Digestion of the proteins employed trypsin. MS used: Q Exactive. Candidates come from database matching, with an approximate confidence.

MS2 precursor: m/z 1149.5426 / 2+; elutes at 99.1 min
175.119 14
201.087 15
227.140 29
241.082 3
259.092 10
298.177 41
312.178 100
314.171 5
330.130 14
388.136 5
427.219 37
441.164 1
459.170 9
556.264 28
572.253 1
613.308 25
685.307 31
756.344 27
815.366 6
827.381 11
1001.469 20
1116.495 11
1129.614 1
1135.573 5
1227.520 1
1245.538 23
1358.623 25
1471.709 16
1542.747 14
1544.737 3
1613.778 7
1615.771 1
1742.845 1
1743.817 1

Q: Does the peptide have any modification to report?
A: Yes, the following: acetylation on the N-terminus.

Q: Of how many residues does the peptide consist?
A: The peptide has 21 residues.

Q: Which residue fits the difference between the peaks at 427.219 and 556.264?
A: Delta = 129.045; match: glutamate (E) (residue mass 129.043).

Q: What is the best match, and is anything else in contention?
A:
- (ac)-AIAEEEAALIEDSVSDSVDHR [99%]

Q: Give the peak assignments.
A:
y1 175.12
int. AE 201.09
b2 227.14
int. EE-H2O 241.08
int. EE 259.09
b3 298.18
y2 312.18
int. IAE 314.17
int. AEE 330.13
int. EEE 388.14
b4 427.22
int. AEEE 459.17
b5 556.26
y5 613.31
b6 685.31
b7 756.34
y7 815.37
b8 827.38
y9 1001.47
y10 1116.50
y11-H2O 1227.52
y11 1245.54
y12 1358.62
y13 1471.71
y14 1542.75
y15 1613.78

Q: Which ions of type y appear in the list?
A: y1, y2, y5, y7, y9, y10, y11, y12, y13, y14 and y15.